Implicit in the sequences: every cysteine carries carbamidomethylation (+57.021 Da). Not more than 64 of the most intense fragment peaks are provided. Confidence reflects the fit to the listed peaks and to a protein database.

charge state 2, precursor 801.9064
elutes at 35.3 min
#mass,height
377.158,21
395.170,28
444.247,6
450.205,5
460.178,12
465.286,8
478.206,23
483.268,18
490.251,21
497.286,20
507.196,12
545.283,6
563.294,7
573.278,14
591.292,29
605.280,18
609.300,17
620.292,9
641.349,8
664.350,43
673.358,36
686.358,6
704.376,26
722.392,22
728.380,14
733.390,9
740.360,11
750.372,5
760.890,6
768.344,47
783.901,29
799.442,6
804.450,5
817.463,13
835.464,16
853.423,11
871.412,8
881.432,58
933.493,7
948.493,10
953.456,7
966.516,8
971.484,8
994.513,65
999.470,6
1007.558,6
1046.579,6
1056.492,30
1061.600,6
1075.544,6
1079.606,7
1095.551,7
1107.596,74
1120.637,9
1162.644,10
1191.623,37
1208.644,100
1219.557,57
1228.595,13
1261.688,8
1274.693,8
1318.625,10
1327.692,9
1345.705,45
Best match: EQHTLIIYDDLS[Formyl]K
Reliability: probable
Modified residues: formylation on S12
Elemental formula: C71H111N17O25
Precursor mass error: +2.8 ppm
Backbone bonds with an ion: 9 of 12
Protein: ATP synthase subunit alpha, chloroplastic (atpA, P56757)
Protein's organism: Arabidopsis thaliana
Ion assignments: 490.25: y4; 605.28: y5; 768.34: y6; 881.43: y7; 994.51: y8; 1107.60: y9; 1208.64: y10; 1345.71: y11; 673.36: y11++; 395.17: b3; 609.30: b5; 722.39: b6; 835.46: b7; 1228.60: b10; 1191.62: y10-NH3; 1327.69: y11-H2O; 664.35: y11-H2O++; 728.38: y12-H2O++; 377.16: b3-H2O; 478.21: b4-H2O; 591.29: b5-H2O; 704.38: b6-H2O; 817.46: b7-H2O; 1095.55: b9-H2O; 465.29: internal HTLI

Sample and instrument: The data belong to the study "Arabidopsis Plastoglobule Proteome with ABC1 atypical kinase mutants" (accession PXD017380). Sample origin: Arabidopsis thaliana. Experimental condition: strain: Col-0; time: 2.5 weeks growth; medium: soil, 16 hour photoperiod. The protease here was trypsin. Recorded on Q Exactive.